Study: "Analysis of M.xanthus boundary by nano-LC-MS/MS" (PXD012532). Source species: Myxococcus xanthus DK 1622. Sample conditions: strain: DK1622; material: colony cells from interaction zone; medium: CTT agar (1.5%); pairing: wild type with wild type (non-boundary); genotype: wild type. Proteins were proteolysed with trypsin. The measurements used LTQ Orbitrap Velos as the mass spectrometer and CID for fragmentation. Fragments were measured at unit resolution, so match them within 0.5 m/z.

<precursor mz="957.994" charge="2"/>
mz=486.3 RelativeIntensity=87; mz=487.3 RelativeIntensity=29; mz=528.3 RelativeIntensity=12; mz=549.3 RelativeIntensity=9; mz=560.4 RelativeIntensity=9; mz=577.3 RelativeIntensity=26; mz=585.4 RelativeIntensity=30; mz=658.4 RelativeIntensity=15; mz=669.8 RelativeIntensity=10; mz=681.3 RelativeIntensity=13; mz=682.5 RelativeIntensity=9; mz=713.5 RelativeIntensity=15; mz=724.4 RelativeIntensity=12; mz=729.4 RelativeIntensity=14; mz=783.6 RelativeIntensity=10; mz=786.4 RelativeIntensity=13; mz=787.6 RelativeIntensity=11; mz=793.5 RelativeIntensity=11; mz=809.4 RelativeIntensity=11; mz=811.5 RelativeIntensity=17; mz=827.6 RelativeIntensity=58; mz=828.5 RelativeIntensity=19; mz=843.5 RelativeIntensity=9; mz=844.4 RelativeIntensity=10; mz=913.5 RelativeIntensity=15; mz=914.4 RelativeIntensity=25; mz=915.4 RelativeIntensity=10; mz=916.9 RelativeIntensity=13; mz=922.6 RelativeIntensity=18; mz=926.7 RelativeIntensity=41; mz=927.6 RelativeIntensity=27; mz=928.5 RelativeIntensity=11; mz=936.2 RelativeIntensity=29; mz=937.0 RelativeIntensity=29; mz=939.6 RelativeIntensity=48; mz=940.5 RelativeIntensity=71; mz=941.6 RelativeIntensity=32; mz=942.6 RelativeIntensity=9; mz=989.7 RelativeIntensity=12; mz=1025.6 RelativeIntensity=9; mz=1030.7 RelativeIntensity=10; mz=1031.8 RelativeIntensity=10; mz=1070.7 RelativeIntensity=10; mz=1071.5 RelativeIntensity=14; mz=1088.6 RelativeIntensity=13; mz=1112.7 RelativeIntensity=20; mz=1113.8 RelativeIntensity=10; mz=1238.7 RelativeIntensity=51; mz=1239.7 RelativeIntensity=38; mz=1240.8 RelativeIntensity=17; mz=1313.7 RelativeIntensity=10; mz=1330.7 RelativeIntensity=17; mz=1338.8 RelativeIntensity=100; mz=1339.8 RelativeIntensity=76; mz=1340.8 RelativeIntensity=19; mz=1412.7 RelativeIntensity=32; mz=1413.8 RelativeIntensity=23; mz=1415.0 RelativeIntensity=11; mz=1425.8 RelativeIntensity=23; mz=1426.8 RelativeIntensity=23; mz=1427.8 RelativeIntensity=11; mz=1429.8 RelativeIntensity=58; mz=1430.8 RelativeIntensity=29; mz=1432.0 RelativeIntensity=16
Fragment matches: 486.3 [y4], 585.4 [y5 +V], 713.5 [y6 +Q], 827.6 [y7 +N], 926.7 [y8 +V], 1025.6 [y9 +V], 1112.7 [y10 +S], 1338.8 [y12 +PE], 1425.8 [y13 +S], 577.3 [b5], 989.7 [b9], 1088.6 [b10 +V], 1330.7 [b12 +NQ], 1429.8 [b13 +V], 560.4 [b5-NH3], 786.4 [b7-NH3], 1070.7 [b10-H2O], 1071.5 [b10-NH3], 1313.7 [b12-NH3], 1412.7 [b13-NH3], 549.3 [a5], 487.3 [y4 isotope], 828.5 [y7 isotope], 927.6 [y8 isotope], 1113.8 [y10 isotope], 1339.8 [y12 isotope], 1413.8 [b13-NH3 isotope], 1426.8 [y13 isotope], 1430.8 [b13 isotope]
Peptide: LNDFSPESVVNQVPELK
Certainty: almost certain, 99%
Modified residues: none
Calculated mass: 1913.9735 Da
Share of listed intensity explained: 56%
Bond coverage: 9 of 16
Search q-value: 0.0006
Taxon: Myxococcus xanthus
Termini: one end was not made by the enzyme
Order not shown by the fragments: L1-F4, P6-E7, P14-K17